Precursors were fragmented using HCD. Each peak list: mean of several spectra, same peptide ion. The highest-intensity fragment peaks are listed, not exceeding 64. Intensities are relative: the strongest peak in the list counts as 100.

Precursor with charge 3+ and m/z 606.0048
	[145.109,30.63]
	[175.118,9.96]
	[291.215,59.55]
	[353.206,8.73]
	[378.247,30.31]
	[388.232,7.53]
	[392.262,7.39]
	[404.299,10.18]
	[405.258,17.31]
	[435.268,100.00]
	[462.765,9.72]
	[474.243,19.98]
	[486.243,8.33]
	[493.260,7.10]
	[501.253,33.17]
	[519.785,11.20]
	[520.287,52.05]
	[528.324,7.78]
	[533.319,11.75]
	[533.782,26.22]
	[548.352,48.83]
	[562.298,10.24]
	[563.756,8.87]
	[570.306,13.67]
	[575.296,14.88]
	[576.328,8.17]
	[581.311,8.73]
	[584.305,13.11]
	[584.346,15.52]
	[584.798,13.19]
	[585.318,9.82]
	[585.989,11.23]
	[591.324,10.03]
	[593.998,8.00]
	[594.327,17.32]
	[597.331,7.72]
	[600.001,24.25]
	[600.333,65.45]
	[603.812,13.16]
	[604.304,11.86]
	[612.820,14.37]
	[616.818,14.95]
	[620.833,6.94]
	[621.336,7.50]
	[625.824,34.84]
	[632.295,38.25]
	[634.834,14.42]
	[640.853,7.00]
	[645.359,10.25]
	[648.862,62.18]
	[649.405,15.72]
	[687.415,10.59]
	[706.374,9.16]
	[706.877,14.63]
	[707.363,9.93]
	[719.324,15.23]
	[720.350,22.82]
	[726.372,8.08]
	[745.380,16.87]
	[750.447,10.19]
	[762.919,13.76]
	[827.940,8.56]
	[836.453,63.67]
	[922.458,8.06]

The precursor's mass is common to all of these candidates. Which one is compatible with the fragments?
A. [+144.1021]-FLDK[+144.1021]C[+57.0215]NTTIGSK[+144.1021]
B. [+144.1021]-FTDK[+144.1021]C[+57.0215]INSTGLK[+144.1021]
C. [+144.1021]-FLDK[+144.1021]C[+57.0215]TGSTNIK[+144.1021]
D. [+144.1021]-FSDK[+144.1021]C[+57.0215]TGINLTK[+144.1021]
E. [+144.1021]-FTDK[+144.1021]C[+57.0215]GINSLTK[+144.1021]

A. For the b and y ions, the match counts are 14 for A, 6 for B, 8 for C, 3 for D and 4 for E.

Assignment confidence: very high
Peak identities:
y3 435.268
prec-NH3(3+) 600.333
y9(2+) 648.862
y1 291.215
b3 520.287
y4 548.352
b8-H2O(2+) 625.824
tag ion 145.109
y2 378.247
b6(2+) 533.782
prec-H2O(3+) 600.001
b2 405.258
y5 649.405
b7-H2O(2+) 575.296
y10(2+) iso1 706.877
b8(2+) 634.834
y11(2+) 762.919
b7(2+) iso1 584.798
b7(2+) 584.305
y6 750.447
y10(2+) 706.374
b4-NH3(2+) 388.232